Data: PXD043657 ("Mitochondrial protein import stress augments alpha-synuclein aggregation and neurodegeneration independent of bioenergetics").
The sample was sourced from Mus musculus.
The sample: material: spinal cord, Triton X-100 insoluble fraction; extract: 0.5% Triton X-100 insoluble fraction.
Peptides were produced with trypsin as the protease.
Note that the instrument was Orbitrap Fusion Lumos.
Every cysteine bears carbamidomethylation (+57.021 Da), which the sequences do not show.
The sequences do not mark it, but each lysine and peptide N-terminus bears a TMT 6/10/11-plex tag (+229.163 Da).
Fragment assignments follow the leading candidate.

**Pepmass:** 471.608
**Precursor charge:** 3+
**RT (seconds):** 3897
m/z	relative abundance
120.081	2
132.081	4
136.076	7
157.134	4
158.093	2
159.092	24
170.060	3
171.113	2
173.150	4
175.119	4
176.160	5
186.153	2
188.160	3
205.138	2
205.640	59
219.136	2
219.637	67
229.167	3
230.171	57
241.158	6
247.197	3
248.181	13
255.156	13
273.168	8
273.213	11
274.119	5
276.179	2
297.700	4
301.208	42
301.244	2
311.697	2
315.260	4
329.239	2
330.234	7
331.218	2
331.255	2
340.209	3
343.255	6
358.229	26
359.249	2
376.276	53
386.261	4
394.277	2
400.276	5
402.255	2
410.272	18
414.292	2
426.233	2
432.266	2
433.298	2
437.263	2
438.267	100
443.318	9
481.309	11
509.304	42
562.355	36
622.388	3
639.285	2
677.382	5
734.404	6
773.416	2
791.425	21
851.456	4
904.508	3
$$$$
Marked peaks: 159.092 (W immonium), 171.113 (LG internal), 219.637 (b2²⁺), 230.171 (intact tag), 255.156 (b3²⁺), 273.168 (y2-NH3²⁺), 273.213 (a1), 301.208 (b1), 311.697 (b4²⁺), 340.209 (b5²⁺), 359.249 (y1-NH3), 376.276 (y1), 410.272 (a2), 426.233 (b7²⁺), 438.267 (b2), 481.309 (a3), 509.304 (b3), 562.355 (y2), 622.388 (b4), 677.382 (y3), 734.404 (y4), 773.416 (y5-H2O), 791.425 (y5), 851.456 (b7), 904.508 (y6)
Candidate peptides: {"AHALGGDWK": "99%"}
Modifications: only the fixed ones
Elemental formula: C59[13C]8H103N15[15N]2O16
Calculated monoisotopic mass: 1411.7978 Da
Share of listed intensity explained: 71%
Bond coverage: 8 of 8
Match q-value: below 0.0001
Species: Mus musculus
Measured neutral mass: 1411.802 Da
Order not fixed by the main ion series: none